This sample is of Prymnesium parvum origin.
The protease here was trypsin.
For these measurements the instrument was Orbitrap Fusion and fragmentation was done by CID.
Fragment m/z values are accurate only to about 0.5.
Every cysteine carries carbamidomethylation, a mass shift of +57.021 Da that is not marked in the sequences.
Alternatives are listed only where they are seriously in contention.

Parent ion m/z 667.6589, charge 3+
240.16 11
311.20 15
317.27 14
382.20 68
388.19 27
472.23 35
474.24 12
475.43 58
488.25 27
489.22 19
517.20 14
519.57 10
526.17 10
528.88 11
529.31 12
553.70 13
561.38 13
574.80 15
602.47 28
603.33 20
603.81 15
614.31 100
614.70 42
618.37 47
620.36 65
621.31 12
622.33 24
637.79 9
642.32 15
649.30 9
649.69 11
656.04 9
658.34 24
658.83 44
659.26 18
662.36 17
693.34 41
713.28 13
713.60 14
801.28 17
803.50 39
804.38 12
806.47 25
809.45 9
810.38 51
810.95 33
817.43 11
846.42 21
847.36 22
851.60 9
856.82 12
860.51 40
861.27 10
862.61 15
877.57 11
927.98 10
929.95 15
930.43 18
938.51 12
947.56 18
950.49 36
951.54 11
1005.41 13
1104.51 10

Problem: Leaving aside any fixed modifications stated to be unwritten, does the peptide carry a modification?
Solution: Yes, specifically oxidation on M13.

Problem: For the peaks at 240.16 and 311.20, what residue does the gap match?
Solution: The two peaks differ by 71.04; this matches alanine (A), residue mass 71.04.

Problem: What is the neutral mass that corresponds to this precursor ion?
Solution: Using (m/z − 1.00728) × 3, the mass is 1999.955 Da.

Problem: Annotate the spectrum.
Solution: 317.27 [y(3)+], 561.38 [y(5)+], 618.37 [y(6)+], 803.50 [y(8)+], 950.49 [y(9)+], 810.38 [y(16)++], 930.43 [y(19)++], 240.16 [b(3)+], 311.20 [b(4)+], 382.20 [b(5)+], 938.51 [b(11)+], 526.17 [b(12)++], 927.98 [b(20)++], 862.61 [b(19)-H2O++], 804.38 [y(8)+ isotope], 951.54 [y(9)+ isotope]

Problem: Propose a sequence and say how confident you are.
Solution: AAPAAPADDGTIM(ox)GQGPFGLK
ID confidence: confident
Other candidates: none